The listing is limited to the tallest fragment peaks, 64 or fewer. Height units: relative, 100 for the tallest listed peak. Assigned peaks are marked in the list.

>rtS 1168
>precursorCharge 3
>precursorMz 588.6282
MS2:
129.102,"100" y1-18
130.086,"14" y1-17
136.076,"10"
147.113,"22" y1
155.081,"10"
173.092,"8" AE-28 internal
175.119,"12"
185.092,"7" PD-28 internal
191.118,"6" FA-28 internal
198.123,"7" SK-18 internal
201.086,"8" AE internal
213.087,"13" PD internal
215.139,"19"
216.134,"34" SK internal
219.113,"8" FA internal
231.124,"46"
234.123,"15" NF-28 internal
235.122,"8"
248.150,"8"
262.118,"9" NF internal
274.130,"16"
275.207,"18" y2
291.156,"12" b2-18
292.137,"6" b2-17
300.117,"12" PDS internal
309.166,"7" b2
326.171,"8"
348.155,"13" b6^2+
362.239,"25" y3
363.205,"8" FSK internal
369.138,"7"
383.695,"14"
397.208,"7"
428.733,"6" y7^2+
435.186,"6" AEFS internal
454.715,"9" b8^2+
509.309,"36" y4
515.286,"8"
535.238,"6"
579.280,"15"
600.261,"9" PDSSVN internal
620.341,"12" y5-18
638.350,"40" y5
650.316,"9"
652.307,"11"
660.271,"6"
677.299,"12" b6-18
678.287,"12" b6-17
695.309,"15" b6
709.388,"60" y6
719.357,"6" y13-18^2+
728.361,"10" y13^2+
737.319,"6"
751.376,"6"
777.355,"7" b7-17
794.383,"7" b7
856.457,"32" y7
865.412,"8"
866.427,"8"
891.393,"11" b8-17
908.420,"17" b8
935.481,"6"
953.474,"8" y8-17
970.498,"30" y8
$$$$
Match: [Carbamyl]-KHPDSSVNFAEFSKK
Probability: 99%
Alternatives: none in contention
Modified residues: carbamylation on the N-terminus
Formula: C78H118N22O25
Precursor error: -0.6 ppm
Matched intensity: 73%
Bonds covered: 10 of 14
Protein match: High mobility group protein B2 (HMGB2, P26583)
Protein positions: 30-44
Protein's organism: Homo sapiens

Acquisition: The sample analysed here came from Homo sapiens. Experimental condition: material: lung tissue; clinical group: lung squamous cell carcinoma tumor; method: label-free LC-MS/MS, Q Exactive, basic reversed-phase fractionation; fraction: bRPLC fraction 02. The sample was digested using trypsin. The spectra were recorded with HCD fragmentation.